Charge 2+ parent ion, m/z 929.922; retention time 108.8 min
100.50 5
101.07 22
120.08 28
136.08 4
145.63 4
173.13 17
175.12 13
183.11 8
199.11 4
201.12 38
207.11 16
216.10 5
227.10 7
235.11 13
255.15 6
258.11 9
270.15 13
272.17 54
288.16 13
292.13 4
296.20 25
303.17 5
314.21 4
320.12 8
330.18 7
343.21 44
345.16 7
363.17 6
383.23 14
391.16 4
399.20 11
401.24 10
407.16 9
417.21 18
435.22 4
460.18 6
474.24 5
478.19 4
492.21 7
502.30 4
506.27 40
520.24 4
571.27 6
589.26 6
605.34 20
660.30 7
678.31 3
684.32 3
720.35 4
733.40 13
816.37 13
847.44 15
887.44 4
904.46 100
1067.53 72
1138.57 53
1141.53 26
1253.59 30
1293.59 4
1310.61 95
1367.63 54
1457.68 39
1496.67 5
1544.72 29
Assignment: not identified
Observed mass: 1857.829 Da

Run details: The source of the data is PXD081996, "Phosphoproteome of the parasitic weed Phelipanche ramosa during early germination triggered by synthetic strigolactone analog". The study examines protein phosphorylation changes in conditioned seeds of the root parasitic weed branched broomrape during early germination induced by the synthetic strigolactone analog rac-GR24. Conditioned seeds were treated with GR24 or water for 30 min and 6 h, and peptides before and after phosphopeptide enrichment were profiled. Only one run is deposited here. Recorded for this sample: organism: Phelipanche ramosa; material: seeds. Proteins were subjected to digestion with trypsin. Acquired on Orbitrap Exploris 240 with HCD.